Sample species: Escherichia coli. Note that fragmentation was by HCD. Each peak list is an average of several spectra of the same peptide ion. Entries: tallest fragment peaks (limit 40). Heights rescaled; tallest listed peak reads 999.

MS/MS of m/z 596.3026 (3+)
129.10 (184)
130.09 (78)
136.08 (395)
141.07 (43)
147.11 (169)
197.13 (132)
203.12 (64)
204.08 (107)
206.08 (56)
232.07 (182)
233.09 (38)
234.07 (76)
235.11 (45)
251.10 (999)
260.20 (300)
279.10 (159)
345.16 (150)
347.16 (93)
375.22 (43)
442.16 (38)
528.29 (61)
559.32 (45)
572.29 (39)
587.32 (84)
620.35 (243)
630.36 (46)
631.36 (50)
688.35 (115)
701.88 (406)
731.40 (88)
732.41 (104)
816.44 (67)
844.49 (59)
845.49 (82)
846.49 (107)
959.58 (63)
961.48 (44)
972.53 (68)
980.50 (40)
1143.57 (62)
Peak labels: {"y1-H2O": 129.10, "y1-NH3": 130.09, "imm(Y)": 136.08, "y1": 147.11, "a2": 251.10, "y2": 260.20, "b2": 279.10, "y3": 375.22, "b3": 442.16, "y6": 688.35, "y7": 816.44, "y9": 972.53}
Sequences that fit: {"DYYA[+42.0470]IM[+15.9949]GVKPTDDLK": "99%"}
Mods: trimethylation on A4 and oxidation on M6; Formula: C81H127N17O26S; Theoretical neutral mass: 1785.8859 Da; Source protein: Curved DNA-binding protein (cbpA, P36659); Location: 5-19; Residues the ladder does not order: D1-Y2, A4-M6, G7-V8, P10-D12